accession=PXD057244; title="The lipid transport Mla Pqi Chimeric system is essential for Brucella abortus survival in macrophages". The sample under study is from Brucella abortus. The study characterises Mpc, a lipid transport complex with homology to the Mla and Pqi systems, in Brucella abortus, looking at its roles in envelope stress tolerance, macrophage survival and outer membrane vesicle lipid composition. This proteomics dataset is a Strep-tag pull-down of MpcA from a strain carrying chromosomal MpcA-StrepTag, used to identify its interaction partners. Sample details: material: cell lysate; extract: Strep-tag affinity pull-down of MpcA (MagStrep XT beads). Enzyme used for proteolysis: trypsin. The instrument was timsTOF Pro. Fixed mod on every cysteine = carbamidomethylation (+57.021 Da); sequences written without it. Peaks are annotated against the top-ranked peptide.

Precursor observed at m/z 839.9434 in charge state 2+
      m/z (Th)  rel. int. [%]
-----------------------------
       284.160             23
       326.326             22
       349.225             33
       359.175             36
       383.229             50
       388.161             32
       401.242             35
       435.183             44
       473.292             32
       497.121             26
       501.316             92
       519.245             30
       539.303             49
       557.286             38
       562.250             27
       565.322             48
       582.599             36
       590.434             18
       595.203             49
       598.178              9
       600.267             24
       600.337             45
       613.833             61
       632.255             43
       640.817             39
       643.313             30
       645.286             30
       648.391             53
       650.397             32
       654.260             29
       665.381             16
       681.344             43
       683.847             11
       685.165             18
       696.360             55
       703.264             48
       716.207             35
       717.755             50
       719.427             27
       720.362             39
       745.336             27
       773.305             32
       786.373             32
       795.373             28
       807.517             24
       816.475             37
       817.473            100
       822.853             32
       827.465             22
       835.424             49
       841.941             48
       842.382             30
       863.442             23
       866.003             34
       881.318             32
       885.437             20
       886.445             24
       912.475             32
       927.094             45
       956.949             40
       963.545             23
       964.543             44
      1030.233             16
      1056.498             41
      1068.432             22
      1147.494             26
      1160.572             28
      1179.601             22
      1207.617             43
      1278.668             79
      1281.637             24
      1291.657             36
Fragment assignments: 501.32 y4; 648.39 y5; 719.43 y6; 816.48 y7; 963.55 y8; 1207.62 y10; 1278.67 y11; 401.24 b4; 1291.66 b12; 284.16 b3-H2O; 383.23 b4-H2O; 1160.57 b11-H2O
Candidate sequences: {"TVTVAEDFPAFIVNR": 0.99}
Mods: none | Elemental formula: C77H119N19O23 | Precursor error: -0.2 ppm | Intensity explained: 20% | Neutral mass: 1677.872 Da